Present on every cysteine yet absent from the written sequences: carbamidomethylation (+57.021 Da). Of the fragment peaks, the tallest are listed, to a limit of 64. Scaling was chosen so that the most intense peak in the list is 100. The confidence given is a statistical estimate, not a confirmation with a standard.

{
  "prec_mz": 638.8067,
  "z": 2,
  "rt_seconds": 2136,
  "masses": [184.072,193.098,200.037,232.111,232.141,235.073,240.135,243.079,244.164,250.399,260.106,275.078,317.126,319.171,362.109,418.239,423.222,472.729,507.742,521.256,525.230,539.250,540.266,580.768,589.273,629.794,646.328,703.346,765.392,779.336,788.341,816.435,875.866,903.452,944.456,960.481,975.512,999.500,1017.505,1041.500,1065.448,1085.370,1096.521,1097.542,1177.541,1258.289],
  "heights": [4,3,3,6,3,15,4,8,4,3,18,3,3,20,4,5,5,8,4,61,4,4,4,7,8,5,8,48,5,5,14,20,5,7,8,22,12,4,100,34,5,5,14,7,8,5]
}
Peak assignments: 232.141: y2, 319.171: y3, 418.239: y4, 646.328: y6, 703.346: y7, 816.435: y8, 903.452: y9, 960.481: y10, 1017.505: y11, 1177.541: y12, 589.273: y12++, 260.106: b2, 317.126: b3, 999.500: y11-H2O, 580.768: y12-NH3++, 232.111: a2, 629.794: p-H2O++, 275.078: internal CGG, 362.109: internal CGGS
Suggested sequence: VCGGSLGNNVSGR, confident
Protein: Kelch-like protein 7 (KLHL7, Q8IXQ5) | Species: Homo sapiens | Precursor neutral mass: 1275.599 Da

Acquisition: Biological source: Homo sapiens. The sample: run type: fraction series; material: cell lysate tryptic digest; method: 2D SCX-RP UHPLC-MS/MS, long gradients; fraction: SCX 20 mM salt step. Peptide fragmentation: HCD.